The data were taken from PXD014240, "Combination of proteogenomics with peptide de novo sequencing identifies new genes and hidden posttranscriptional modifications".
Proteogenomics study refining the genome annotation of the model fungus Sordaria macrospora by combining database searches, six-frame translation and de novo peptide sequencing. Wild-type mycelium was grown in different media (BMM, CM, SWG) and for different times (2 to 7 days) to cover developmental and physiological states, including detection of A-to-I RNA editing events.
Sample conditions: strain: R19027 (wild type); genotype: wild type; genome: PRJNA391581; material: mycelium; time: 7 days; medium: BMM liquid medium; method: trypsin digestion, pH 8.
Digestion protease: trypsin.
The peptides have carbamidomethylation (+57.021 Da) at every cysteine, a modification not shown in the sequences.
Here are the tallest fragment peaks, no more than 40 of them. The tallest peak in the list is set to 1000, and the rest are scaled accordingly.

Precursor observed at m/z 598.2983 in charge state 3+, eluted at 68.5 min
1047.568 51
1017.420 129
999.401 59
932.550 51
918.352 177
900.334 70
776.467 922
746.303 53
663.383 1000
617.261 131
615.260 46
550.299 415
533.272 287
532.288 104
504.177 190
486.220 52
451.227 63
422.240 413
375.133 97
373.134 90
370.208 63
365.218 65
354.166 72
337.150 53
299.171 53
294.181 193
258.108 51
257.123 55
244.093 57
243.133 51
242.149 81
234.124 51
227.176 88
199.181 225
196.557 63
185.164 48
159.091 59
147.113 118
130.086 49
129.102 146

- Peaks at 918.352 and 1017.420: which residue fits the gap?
  Gap: 99.068 | Match: valine (V) | Residue mass: 99.068

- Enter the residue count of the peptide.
  Number of residues: 16.

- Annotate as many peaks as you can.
  147.113 y1, 294.181 y2, 365.218 y3, 422.240 y4, 550.299 y5, 663.383 y6, 776.467 y7, 932.550 y9, 375.133 b3, 504.177 b4, 617.261 b5, 746.303 b6, 918.352 b8, 1017.420 b9, 129.102 y1-H2O, 130.086 y1-NH3, 533.272 y5-NH3, 900.334 b8-H2O, 999.401 b9-H2O, 199.181 int II-CO, 227.176 int II, 242.149 int IQ, 243.133 int EL, 244.093 int DQ, 257.123 int QGA, 258.108 int QE, 299.171 int IQG, 370.208 int IQGA, 373.134 int DQE, 486.220 int DQEL

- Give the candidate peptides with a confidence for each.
  1. MDQELEDGVIIQGAFK [0.99]